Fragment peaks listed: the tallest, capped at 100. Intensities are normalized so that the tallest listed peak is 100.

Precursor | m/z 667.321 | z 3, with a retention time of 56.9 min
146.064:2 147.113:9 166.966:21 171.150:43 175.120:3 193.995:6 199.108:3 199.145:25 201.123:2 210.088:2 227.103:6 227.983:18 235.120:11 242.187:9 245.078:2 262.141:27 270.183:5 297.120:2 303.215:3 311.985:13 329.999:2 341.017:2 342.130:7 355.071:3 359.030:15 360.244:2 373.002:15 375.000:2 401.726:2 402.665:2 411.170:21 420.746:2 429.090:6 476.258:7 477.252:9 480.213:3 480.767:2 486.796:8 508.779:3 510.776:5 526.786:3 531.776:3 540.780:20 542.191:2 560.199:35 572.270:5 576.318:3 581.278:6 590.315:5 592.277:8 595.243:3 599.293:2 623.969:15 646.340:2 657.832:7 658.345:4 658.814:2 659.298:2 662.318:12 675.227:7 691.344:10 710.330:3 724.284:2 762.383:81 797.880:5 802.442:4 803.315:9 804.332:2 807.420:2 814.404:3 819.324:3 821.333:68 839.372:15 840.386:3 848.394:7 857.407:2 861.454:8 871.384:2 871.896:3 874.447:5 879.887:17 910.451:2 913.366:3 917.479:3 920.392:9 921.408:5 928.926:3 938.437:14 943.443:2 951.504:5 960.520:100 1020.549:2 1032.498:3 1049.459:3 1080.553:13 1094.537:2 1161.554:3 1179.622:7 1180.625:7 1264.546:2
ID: IKPHLM(+15.99)SQEVPEDW(+31.99)DK
How sure: fairly high, 85%
Modified residues: oxidation on M6 and dioxidation on W14
Molecular formula: C87H134N22O30S
Calculated monoisotopic mass: 1998.9357 Da
Bond coverage: 10 of 15
Protein match: Protein disulfide-isomerase (P4hb, P09103)
Residues: 353-368
Organism: Mus musculus
Residues whose order the peaks leave open: I1-K2, P3-M6, S7-Q8
Matched peaks: 147.113 y1 | 242.187 b2 | 262.141 y2 | 342.130 internal PED | 411.170 y6 2+ | 476.258 b8 2+ | 480.213 y3 | 531.776 b9-H2O 2+ | 540.780 b9 2+ | 560.199 internal PEDW(+31.99) | 590.315 b10 2+ | 595.243 y4 | 675.227 internal PEDW(+31.99)D | 710.330 internal PHLM(+15.99)SQ | 724.284 y5 | 803.315 y6-H2O | 821.333 y6 | 879.887 y14 2+ | 951.504 b8 | 1080.553 b9 | 1179.622 b10 | 1180.625 b10 isotope | 1264.546 y10

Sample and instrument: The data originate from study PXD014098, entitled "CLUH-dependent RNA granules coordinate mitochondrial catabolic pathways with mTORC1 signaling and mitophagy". The sample was prepared from Mus musculus. Experimental condition: material: primary hepatocytes; genotype: liver-specific Cluh knockout. Proteins were proteolysed with trypsin. Instrument and fragmentation method: Q Exactive, HCD.